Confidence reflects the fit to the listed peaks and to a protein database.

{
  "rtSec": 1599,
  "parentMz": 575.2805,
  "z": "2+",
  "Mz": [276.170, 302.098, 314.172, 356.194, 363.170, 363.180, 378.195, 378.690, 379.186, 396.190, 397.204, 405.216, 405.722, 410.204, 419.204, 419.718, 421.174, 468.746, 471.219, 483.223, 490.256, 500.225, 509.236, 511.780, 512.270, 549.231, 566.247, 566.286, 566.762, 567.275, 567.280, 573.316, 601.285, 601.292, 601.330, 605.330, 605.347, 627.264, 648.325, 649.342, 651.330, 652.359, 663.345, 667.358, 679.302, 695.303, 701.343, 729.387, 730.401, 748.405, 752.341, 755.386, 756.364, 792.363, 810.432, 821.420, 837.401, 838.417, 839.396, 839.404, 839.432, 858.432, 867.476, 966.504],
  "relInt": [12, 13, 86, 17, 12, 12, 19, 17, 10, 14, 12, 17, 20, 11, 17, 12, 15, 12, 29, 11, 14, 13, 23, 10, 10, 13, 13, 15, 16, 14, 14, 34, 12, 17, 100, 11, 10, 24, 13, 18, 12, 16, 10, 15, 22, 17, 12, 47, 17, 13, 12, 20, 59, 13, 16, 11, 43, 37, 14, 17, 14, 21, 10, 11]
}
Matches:
#1 GSFEQPVETR | very strong
Chemical formula: C49H76N14O18; Calculated mass: 1148.5462 Da; Error: +0.2 ppm; Cleavages seen: 5 of 9; Source protein: Peptidylprolyl isomerase (CE91St7_28720, A0A076IK43); Precursor neutral mass: 1148.546 Da
Peak identities: 276.170 = y(2), 405.216 = y(3), 601.330 = y(5), 729.387 = y(6), 858.432 = y(7), 421.174 = b(4), 549.231 = b(5), 356.194 = y(6)-H2O++, 566.286 = precursor-H2O++, 566.762 = precursor-NH3++

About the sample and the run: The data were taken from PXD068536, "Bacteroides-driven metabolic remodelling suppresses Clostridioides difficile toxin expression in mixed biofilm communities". Source organism: Phocaeicola dorei CL02T00C15. The study asks how Bacteroides species change Clostridioides difficile toxin expression in mixed biofilms. Proteomics compares Phocaeicola (Bacteroides) dorei biofilms grown alone with biofilms co-cultured with C. difficile, three biological replicates each. Experimental condition: strain: CL02T00C15; medium: SAB+ broth. Proteins were proteolysed with trypsin. Run on timsTOF Pro.